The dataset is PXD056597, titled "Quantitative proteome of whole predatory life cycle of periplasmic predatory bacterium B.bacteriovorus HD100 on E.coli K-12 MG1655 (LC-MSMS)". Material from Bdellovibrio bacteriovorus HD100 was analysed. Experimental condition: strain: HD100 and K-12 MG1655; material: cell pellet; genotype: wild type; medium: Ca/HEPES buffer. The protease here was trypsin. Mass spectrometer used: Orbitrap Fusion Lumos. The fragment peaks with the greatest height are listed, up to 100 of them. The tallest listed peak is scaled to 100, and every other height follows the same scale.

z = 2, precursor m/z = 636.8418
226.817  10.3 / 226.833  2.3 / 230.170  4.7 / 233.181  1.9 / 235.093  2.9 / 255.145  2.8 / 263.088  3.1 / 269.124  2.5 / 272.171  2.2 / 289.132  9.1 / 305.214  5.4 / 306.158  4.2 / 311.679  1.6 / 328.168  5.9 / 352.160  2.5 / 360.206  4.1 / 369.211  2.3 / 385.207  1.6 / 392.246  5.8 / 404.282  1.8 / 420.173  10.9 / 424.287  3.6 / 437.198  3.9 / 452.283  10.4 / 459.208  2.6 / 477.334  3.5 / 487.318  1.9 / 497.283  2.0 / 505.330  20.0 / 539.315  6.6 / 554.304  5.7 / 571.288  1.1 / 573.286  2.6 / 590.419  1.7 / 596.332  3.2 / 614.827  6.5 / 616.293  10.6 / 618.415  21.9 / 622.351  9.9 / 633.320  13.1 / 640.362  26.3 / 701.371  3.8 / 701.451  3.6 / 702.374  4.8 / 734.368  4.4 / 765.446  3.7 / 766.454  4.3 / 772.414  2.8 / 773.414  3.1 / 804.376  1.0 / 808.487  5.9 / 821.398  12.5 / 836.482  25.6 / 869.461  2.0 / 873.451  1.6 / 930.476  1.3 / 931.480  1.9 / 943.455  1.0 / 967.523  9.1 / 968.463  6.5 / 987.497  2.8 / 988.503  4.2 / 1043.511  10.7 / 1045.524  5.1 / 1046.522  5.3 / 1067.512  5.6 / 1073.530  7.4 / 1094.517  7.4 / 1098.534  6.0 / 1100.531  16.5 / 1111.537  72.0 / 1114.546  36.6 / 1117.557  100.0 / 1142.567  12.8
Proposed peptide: (tmtpro)-FSTPVMMR (confidence 99%)
Modified residues: a TMTpro tag on the N-terminus
Theoretical neutral mass: 1271.6691 Da
Error: -0.0 ppm
Matched intensity: 29%
Bond coverage: 5 of 7
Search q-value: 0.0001
Protein: enoyl-CoA hydratase (Bd1836, Q6MM12)
Taxon: Bdellovibrio bacteriovorus
Observed mass: 1271.669 Da
Order not fixed by the main ion series: P4-V5, M7-R8
Identified fragments:
m/z 306.16: y2
m/z 437.20: y3
m/z 633.32: y5
m/z 734.37: y6
m/z 821.40: y7
m/z 452.28: b1
m/z 539.32: b2
m/z 640.36: b3
m/z 836.48: b5
m/z 967.52: b6
m/z 289.13: y2-NH3
m/z 420.17: y3-NH3
m/z 616.29: y5-NH3
m/z 804.38: y7-NH3
m/z 622.35: b3-H2O
m/z 424.29: a1
m/z 808.49: a5
m/z 328.17: internal PVM
m/z 385.21: internal STPV
m/z 459.21: internal PVMM
m/z 305.21: tag ion
Apparently also in the isolation window: (tmtpro)-SILM(ox)PGGGTAFGPQPR, 3+, precursor 636.01. Ions: y2 272.17, y4 497.28, b2 505.33, y5 554.30, b3 618.42, y6 701.37, b4 765.45, y7 772.41, y8 873.45, y9 930.48, y10 987.50